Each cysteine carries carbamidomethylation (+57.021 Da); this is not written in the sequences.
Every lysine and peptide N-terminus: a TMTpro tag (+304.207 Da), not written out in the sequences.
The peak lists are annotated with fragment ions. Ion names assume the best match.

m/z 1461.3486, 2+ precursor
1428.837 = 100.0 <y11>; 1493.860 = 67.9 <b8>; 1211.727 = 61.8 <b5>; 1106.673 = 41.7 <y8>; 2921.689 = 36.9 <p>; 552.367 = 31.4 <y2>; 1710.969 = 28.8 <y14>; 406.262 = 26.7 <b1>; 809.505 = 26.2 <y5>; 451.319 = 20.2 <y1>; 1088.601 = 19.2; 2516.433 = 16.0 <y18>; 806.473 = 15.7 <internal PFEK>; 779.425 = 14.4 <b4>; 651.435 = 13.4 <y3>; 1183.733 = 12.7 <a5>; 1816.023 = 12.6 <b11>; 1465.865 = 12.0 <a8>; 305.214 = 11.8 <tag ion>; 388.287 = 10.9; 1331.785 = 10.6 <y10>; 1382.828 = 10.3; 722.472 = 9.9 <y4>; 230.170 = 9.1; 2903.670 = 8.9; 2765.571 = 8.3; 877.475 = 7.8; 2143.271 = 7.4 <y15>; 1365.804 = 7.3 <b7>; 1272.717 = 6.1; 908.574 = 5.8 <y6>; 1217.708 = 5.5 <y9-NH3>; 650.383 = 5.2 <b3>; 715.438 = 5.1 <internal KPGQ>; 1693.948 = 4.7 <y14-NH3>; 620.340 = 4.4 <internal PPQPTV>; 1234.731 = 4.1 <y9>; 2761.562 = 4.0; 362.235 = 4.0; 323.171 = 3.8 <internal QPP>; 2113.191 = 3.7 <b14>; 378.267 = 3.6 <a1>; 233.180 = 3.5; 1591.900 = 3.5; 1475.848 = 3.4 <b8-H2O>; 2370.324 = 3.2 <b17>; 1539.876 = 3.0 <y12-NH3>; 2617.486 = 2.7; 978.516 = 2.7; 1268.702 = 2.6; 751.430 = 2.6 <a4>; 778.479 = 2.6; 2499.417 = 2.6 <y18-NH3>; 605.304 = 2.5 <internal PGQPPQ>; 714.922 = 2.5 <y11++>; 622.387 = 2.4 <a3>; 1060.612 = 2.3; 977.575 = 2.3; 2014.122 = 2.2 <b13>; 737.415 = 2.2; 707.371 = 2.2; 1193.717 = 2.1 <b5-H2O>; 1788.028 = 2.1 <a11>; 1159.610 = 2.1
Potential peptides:
#1 TPFEKPGQPPQPTVSAVTK (99%)
Calculated monoisotopic mass: 2920.6844 Da
Error: -0.6 ppm
Intensity explained: 85%
Backbone bonds with an ion: 15 of 18
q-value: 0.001
From protein: Titin (TTN, A0A9F5I8Y1)
Position in protein: 30114-30132
Taxon: Python bivittatus

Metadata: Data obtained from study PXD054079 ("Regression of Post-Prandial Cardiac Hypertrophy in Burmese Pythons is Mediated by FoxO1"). The biological material was derived from Python bivittatus. Conditions of this sample: material: heart ventricle tissue; mixed: pooled feeding timepoints (TMT multiplex). Digestion enzyme: trypsin. Instrument = Q Exactive HF-X. The software merged each recognised isotope cluster into one peak at charge 1.